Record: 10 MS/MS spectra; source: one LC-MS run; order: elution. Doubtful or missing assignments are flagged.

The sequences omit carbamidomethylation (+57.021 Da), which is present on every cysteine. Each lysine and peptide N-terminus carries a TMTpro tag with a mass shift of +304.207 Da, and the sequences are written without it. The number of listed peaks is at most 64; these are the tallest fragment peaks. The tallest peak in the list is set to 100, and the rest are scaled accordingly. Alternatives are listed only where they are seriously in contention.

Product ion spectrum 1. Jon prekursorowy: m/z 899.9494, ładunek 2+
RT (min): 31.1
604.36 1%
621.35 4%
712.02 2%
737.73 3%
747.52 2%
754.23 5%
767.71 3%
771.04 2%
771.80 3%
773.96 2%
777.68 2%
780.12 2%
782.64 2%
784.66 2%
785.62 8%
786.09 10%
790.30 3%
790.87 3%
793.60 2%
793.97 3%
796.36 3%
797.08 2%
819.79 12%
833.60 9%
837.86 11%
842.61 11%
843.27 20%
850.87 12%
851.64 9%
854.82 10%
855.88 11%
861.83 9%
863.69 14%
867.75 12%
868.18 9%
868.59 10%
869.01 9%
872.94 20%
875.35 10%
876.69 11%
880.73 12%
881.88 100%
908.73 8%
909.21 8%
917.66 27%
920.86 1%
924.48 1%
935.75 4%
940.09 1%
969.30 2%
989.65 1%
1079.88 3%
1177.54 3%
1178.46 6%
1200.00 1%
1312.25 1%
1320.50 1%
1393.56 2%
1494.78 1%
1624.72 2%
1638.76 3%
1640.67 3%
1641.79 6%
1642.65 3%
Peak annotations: [(621.35, "b3 +TNT"), (876.69, "b6 +PGT"), (747.52, "a5")]
Best match: TNTPGTSSGSPGTSSR isolated at M+1
Est. probability: 0.35
Runners-up: anything else [0.65]

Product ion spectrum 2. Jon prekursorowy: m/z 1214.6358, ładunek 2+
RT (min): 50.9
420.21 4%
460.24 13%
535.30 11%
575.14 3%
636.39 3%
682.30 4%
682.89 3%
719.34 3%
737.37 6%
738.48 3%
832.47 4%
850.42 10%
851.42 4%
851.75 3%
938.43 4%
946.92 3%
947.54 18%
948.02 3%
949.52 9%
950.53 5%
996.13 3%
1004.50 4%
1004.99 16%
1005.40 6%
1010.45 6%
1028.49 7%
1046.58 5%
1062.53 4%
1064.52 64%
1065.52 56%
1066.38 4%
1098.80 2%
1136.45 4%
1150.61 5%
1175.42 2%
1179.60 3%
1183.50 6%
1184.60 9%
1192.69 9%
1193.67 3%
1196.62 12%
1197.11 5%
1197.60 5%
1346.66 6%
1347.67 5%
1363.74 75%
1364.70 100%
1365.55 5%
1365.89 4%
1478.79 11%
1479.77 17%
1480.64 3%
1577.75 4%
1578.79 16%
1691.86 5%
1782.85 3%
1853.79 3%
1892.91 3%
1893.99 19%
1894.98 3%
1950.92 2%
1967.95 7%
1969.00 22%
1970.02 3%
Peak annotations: [(460.24, "y4"), (575.14, "y5 +D"), (1193.67, "y8 +N(+0.98)KA"), (1364.70, "y11 +GGG"), (682.89, "y11^2+"), (1479.77, "y12 +D"), (1578.79, "y13 +V"), (1691.86, "y14 +I"), (1893.99, "y16 +TT"), (947.54, "y16^2+"), (1004.99, "y17^2+ +D"), (420.21, "b1 +D"), (535.30, "b2 +D"), (636.39, "b3 +T"), (737.37, "b4 +T"), (850.42, "b5 +I"), (949.52, "b6 +V"), (1064.52, "b7 +D"), (1782.85, "b12"), (1969.00, "b14 +AD"), (1346.66, "y11-18"), (719.34, "b4-18"), (832.47, "b5-18"), (1046.58, "b7-18"), (1950.92, "b14-18"), (1150.61, "a9"), (738.48, "b4 isotope"), (851.42, "b5 isotope"), (950.53, "b6 isotope"), (1365.55, "y11 isotope"), (1480.64, "y12 isotope"), (1894.98, "y16 isotope"), (1970.02, "b14 isotope")]
Best match: DDTTIVDGGGN(+0.98)KADVEGR
Est. probability: 0.65
Runners-up: DDTTIVDGGGNKADVEGR isolated at M+1 [0.20]
Either deamidation, or the instrument picked a heavier isotope.

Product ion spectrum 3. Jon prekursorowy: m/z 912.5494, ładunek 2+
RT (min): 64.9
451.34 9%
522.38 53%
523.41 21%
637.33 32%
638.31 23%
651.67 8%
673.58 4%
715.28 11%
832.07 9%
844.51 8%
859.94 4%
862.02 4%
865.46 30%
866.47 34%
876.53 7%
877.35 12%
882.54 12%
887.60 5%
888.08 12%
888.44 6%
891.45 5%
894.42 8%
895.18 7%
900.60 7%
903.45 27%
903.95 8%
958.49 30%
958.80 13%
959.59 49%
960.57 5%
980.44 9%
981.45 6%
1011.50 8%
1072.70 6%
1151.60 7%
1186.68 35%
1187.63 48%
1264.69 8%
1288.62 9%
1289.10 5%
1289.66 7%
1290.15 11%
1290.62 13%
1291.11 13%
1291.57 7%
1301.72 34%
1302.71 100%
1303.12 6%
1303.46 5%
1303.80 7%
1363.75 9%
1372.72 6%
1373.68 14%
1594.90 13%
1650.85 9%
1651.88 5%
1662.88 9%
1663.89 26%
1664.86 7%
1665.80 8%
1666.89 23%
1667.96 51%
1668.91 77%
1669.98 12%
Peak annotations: [(451.34, "y1 +K"), (522.38, "y2 +A"), (637.33, "y3 +D"), (865.46, "y5 +ID"), (980.44, "y6 +D"), (673.58, "b3 +RVI"), (958.49, "b6 +AVD"), (1186.68, "b8 +ID"), (1301.72, "b9 +D"), (1372.72, "b10 +A"), (523.41, "y2 isotope"), (981.45, "y6 isotope")]
Best match: RVIAVDIDDAK isolated at M+1
Est. probability: 0.99
Bond coverage: 6 of 10

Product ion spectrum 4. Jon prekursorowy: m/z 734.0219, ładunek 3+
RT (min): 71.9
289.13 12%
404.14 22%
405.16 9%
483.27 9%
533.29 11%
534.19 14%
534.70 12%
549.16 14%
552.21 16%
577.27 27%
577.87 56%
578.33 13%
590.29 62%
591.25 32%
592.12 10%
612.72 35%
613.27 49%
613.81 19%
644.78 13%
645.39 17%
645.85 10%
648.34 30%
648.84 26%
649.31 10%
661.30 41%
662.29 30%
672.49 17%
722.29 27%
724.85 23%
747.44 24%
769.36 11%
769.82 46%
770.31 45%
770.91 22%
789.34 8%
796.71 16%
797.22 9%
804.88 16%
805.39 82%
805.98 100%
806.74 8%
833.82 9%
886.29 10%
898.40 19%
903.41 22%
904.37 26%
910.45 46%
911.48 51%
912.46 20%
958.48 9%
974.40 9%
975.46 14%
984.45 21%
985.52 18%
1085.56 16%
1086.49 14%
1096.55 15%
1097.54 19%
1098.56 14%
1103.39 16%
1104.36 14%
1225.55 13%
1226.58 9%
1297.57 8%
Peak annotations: [(289.13, "y2 +NR"), (404.14, "y3 +D"), (590.29, "y5 +GE"), (661.30, "y6 +A"), (789.34, "y7 +Q"), (903.41, "y8 +N"), (974.40, "y9 +A"), (552.21, "y11^2+ +GA"), (644.78, "y12^2+ +W"), (747.44, "b4"), (910.45, "b5 +Y"), (1096.55, "b6 +W"), (613.27, "b8^2+ +GA"), (769.82, "b11^2+ +ANQ"), (805.39, "b12^2+ +A"), (898.40, "b14^2+ +GE"), (533.29, "b2 or y4"), (648.34, "b3 or b9^2+"), (833.82, "y15^2+ or b13^2+"), (591.25, "y5 isotope")]
Best match: IDDVYWGAANQAGEDNR isolated at M+2
Est. probability: 0.80
Runners-up: IDDVYWGAAN(+0.98)QAGEDNR isolated at M+1 [0.15]
Either deamidation, or the instrument picked a heavier isotope.

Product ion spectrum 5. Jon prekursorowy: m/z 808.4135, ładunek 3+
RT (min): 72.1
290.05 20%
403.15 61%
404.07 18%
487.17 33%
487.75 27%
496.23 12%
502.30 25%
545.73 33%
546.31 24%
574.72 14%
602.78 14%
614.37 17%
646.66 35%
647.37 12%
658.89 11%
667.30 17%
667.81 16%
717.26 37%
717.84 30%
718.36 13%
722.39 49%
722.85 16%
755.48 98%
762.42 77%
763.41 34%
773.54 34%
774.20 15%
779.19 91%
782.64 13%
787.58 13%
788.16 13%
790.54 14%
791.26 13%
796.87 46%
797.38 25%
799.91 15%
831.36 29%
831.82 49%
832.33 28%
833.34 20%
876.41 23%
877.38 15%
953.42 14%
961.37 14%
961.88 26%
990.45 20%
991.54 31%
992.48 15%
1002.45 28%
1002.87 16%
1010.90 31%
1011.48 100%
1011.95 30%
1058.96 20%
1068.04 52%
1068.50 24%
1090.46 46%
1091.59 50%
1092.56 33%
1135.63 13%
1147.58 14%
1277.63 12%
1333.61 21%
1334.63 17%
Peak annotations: [(290.05, "y2 +DR"), (403.15, "y3 +L"), (502.30, "y4 +V"), (762.42, "y6 +PY"), (876.41, "y7 +N"), (990.45, "y8 +N"), (1091.59, "y9 +T"), (1333.61, "y12 +GGQ"), (667.81, "y12^2+"), (647.37, "b4"), (991.54, "b7 +WSA"), (1090.46, "b8 +V"), (1147.58, "b9 +G"), (602.78, "b10^2+ +G"), (717.84, "b12^2+ +QT"), (831.82, "b14^2+ +NN"), (1010.90, "b17^2+ +PYV"), (1068.04, "b18^2+ +L"), (961.37, "b16^2+ or y18^2+"), (404.07, "y3 isotope"), (763.41, "y6 isotope"), (877.38, "y7 isotope"), (992.48, "b7 isotope"), (1092.56, "y9 isotope"), (1334.63, "y12 isotope")]
Best match: PTSGWSAVGGQTNNPYVLDR
Est. probability: 0.99
Error: -0.6 ppm | Bond coverage: 12 of 19

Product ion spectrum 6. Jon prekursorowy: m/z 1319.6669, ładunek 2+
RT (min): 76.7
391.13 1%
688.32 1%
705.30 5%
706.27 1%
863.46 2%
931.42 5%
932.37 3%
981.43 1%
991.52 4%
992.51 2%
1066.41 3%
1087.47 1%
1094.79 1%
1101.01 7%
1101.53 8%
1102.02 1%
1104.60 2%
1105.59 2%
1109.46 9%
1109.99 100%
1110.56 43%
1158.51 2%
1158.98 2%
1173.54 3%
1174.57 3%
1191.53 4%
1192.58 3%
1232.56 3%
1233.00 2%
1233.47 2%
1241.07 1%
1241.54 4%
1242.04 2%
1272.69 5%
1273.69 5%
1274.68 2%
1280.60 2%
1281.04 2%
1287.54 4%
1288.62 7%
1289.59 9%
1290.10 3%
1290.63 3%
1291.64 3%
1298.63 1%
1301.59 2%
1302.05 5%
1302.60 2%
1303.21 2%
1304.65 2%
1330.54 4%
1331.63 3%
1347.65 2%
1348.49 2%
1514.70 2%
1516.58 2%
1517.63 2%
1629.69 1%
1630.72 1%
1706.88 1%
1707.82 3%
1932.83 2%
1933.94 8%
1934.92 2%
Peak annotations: [(705.30, "y6"), (931.42, "y8 +PE"), (1109.99, "y19^2+"), (863.46, "b5"), (991.52, "b6 +Q"), (1104.60, "b7 +L"), (1191.53, "b8 +S"), (1706.88, "b12"), (1932.83, "b14 +PE"), (1232.56, "y10-18"), (1330.54, "y11-17"), (1101.53, "y19-17^2+"), (1173.54, "b8-18"), (1272.69, "b9-18"), (1273.69, "b9-17"), (706.27, "y6 isotope"), (932.37, "y8 isotope"), (992.51, "b6 isotope"), (1192.58, "b8 isotope"), (1274.68, "b9-17 isotope"), (1331.63, "y11-17 isotope")]
Best match: DSGLWQLSVPYRPEQGESER isolated at M+1
Est. probability: 0.98
Bond coverage: 7 of 19

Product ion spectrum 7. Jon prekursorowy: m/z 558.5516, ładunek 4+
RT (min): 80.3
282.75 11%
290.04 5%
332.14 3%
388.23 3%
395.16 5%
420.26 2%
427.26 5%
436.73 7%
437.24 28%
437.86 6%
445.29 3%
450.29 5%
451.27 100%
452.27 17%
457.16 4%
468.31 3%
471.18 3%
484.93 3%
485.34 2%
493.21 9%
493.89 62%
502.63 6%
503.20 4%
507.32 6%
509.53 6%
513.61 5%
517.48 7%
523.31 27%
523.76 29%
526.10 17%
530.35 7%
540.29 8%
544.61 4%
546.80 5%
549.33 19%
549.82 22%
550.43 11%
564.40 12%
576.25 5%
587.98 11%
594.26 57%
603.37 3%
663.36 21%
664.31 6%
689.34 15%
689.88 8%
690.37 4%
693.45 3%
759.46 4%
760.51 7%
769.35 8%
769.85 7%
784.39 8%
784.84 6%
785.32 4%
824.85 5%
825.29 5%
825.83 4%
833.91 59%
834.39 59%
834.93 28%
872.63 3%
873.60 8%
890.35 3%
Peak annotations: [(451.27, "y1 +K"), (564.40, "y2 +L"), (282.75, "y2^2+"), (693.45, "y3 +E"), (784.39, "y10^2+"), (523.31, "y10^3+"), (420.26, "b1 +D"), (576.25, "b3 +VG"), (663.36, "b4 +S"), (689.34, "b10^2+"), (769.35, "b11^2+ +C"), (834.39, "b12^2+ +E"), (452.27, "y1 isotope"), (664.31, "b4 isotope")]
Best match: DVGSPGYHFLCELK isolated at M+1
Est. probability: 0.99
Bond coverage: 7 of 13

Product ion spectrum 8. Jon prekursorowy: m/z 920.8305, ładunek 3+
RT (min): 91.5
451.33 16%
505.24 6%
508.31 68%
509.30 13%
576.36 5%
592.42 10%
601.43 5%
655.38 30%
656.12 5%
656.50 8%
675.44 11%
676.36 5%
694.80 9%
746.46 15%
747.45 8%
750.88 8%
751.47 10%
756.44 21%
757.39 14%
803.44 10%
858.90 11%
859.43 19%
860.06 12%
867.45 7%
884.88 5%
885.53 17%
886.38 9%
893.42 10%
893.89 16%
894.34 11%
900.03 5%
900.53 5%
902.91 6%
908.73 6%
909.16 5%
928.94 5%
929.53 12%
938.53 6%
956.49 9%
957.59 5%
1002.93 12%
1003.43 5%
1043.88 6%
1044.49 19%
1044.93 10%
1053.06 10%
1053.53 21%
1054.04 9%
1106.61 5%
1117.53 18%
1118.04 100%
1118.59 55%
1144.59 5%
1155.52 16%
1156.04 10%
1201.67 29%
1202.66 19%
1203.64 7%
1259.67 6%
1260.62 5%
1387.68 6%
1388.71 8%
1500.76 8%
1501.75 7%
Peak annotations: [(451.33, "y1 +K"), (508.31, "y2 +G"), (655.38, "y3 +F"), (756.44, "y4 +T"), (885.53, "y5 +E"), (956.49, "y6 +A"), (1144.59, "y8 +TS"), (1259.67, "y9 +D"), (505.24, "b2 +TV"), (576.36, "b3 +A"), (675.44, "b4 +V"), (746.46, "b5 +A"), (803.44, "b6 +G"), (900.53, "b7 +P"), (1201.67, "b10 +DSV"), (601.43, "b10^2+"), (1387.68, "b11 +W"), (694.80, "b11^2+"), (1500.76, "b12 +L"), (750.88, "b12^2+"), (859.43, "b14^2+ +DT"), (1002.93, "b17^2+ +SAE"), (1053.53, "b18^2+ +T"), (1155.52, "b20^2+ +FG"), (867.45, "y5-18"), (592.42, "b10-18^2+"), (893.42, "b15-18^2+"), (928.94, "b16-18^2+"), (1118.04, "b19-18^2+"), (509.30, "y2 isotope"), (676.36, "b4 isotope"), (747.45, "b5 isotope"), (886.38, "y5 isotope"), (957.59, "y6 isotope"), (1202.66, "b10 isotope"), (1260.62, "y9 isotope"), (1501.75, "b12 isotope")]
Best match: TVAVAGPDSVWLDTSAETFGK isolated at M+1
Est. probability: 0.99
Bond coverage: 17 of 20

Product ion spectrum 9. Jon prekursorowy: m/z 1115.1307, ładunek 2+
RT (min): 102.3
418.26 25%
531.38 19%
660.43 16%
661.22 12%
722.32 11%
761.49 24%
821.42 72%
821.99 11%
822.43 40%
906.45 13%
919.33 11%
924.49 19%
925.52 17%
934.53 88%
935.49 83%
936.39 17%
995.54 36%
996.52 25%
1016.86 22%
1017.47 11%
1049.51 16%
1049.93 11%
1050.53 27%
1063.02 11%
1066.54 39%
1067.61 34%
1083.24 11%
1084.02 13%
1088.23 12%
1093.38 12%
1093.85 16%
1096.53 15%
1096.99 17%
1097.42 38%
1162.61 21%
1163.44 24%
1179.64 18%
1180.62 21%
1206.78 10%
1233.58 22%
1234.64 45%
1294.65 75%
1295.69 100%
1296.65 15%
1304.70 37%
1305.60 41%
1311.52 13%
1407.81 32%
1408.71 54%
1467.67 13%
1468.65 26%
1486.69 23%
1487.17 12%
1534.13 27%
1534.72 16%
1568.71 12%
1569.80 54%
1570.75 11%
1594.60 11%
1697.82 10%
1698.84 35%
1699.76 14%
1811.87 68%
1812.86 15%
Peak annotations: [(821.42, "y7"), (934.53, "y8 +I"), (1049.51, "y9 +D"), (1162.61, "y10 +L"), (1233.58, "y11 +A"), (1304.70, "y12 +A"), (1467.67, "y13 +Y"), (1568.71, "y14 +T"), (1697.82, "y15 +E"), (418.26, "b1 +I"), (531.38, "b2 +L"), (660.43, "b3 +E"), (761.49, "b4 +T"), (924.49, "b5 +Y"), (995.54, "b6 +A"), (1066.54, "b7 +A"), (1179.64, "b8 +L"), (1294.65, "b9 +D"), (1407.81, "b10 +I"), (906.45, "b5-18"), (996.52, "b6 isotope")]
Best match: ILETYAALDIPYVVTSR isolated at M+1
Est. probability: 0.99
Bond coverage: 10 of 16

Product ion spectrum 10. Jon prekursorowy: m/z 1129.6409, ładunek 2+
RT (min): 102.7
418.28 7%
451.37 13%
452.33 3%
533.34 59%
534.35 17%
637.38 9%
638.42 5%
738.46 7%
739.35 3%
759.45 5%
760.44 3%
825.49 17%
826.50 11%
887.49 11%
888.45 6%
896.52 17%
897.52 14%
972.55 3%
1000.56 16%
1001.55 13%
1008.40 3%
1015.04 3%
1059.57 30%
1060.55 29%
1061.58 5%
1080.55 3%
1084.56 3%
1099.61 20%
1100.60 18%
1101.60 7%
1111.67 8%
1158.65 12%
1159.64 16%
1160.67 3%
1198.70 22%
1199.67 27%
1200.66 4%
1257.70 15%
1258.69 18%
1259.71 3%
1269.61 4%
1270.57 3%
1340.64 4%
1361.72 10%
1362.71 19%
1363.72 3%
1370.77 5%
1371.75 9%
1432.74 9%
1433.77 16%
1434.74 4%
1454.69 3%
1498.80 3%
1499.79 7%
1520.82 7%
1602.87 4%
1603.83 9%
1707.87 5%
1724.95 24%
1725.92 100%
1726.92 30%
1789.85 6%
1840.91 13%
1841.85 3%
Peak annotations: [(451.37, "y1 +K"), (637.38, "y2 +W"), (738.46, "y3 +T"), (825.49, "y4 +S"), (896.52, "y5 +A"), (1059.57, "y6 +Y"), (1158.65, "y7 +V"), (1257.70, "y8 +V"), (1370.77, "y9 +I"), (1498.80, "y10 +Q"), (1724.95, "y12 +PE"), (418.28, "b1 +L"), (533.34, "b2 +D"), (759.45, "b4 +PE"), (887.49, "b5 +Q"), (1000.56, "b6 +I"), (1099.61, "b7 +V"), (1198.70, "b8 +V"), (1361.72, "b9 +Y"), (1432.74, "b10 +A"), (1707.87, "y12-17"), (1602.87, "b12-18"), (1603.83, "b12-17"), (1789.85, "b13-17"), (972.55, "a6"), (452.33, "y1 isotope"), (534.35, "b2 isotope"), (739.35, "y3 isotope"), (760.44, "b4 isotope"), (826.50, "y4 isotope"), (888.45, "b5 isotope"), (1001.55, "b6 isotope")]
Best match: LDPEQIVVYASTWK isolated at M+1
Est. probability: 0.98
Bond coverage: 12 of 13

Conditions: Sample species: Streptomyces formicae. Biomass from SFM agar (5 days, cellophane) lysed in SDS, chloroform/methanol precipitation, trypsin digestion in SDC, TMT16plex labelling, pooled, high-pH reversed-phase fractionation, LC-MS/MS on Orbitrap Eclipse. Protein cleavage by trypsin. The fragmentation method was CID, and the measurements were made on Orbitrap Eclipse. Fragment masses are of low resolution, good to about 0.5 m/z.